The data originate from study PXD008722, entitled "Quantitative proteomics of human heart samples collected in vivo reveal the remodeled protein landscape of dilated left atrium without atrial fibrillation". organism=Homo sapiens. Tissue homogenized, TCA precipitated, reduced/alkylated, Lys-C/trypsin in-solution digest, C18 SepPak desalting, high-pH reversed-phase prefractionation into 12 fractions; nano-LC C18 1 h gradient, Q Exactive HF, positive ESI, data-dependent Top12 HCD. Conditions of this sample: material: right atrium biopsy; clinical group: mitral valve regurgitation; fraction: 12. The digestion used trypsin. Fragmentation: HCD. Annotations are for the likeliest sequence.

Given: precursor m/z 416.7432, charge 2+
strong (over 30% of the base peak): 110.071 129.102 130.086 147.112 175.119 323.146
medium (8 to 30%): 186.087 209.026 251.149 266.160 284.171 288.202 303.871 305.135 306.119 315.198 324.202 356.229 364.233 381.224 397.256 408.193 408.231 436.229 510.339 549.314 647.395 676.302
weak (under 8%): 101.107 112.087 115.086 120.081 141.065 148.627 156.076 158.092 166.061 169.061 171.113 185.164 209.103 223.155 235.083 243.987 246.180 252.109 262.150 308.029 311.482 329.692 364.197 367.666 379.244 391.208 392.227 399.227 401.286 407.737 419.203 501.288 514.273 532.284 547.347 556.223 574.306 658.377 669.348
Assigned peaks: 147.112 is y1 +K, 284.171 is y2 +H, 397.256 is y3 +L, 510.339 is y4 +I, 647.395 is y5 +H, 324.202 is y5^2+, 381.224 is y6^2+ +N, 186.087 is b2 +AN, 323.146 is b3 +H, 436.229 is b4 +I, 549.314 is b5 +L, 129.102 is y1-H2O, 130.086 is y1-NH3, 266.160 is y2-H2O, 379.244 is y3-H2O, 169.061 is b2-NH3, 305.135 is b3-H2O, 306.119 is b3-NH3, 419.203 is b4-NH3, 532.284 is b5-NH3, 669.348 is b6-NH3, 158.092 is a2, 407.737 is prec-H2O^2+, 408.231 is prec-NH3^2+, 223.155 is int HI-CO, 251.149 is int HI, 252.109 is int NH, 364.233 is int HIL, 501.288 is int HILH, 101.107 is immonium K, 110.071 is immonium H
Candidate: ANHILHK, very high
Modifications: none
Molecular formula: C37H61N13O9
Theoretical neutral mass: 831.4715 Da
Mass error: +0.4 ppm
Bond coverage: 6 of 6
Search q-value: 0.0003
From protein: Protein FAN (NSMAF, Q92636)
Location: 38-44
Taxon: Homo sapiens